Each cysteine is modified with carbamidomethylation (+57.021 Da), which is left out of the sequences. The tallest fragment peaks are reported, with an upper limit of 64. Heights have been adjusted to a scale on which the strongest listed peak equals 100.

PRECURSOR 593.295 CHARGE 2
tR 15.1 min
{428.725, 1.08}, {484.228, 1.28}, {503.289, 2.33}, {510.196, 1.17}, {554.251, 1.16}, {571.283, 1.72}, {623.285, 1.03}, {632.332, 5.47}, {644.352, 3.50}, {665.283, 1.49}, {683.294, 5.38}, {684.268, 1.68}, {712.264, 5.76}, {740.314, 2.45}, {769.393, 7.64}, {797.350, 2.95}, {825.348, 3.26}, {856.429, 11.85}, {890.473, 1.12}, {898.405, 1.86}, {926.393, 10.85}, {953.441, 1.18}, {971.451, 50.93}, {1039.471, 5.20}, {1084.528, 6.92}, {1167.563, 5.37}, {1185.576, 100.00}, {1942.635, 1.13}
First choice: TIDSHEGWIK (confidence 99%)
Modifications: none | Formula: C53H80N14O17 | Monoisotopic mass: 1184.5826 Da | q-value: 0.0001 | From protein: Thioredoxin domain-containing protein (PDIGIT_LOCUS8999, A0A9W4UGS5) | Position in protein: 75-84 | Organism: Periconia digitata | Cleavage: one end was not made by the enzyme
Ion assignments: 503.289 y4, 554.251 b5, 632.332 y5, 665.283 b6-H2O, 683.294 b6, 740.314 b7, 769.393 y6, 856.429 y7, 926.393 b8, 953.441 y8-H2O, 971.451 y8, 1039.471 b9, 1084.528 y9, 1185.576 parent

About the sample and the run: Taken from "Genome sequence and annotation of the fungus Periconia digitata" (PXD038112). The sample was sourced from Periconia digitata. Sample details: strain: Y3 (CNCM I-4278); material: mycelium. Enzyme used for proteolysis: trypsin. Spectrometer: timsTOF Pro.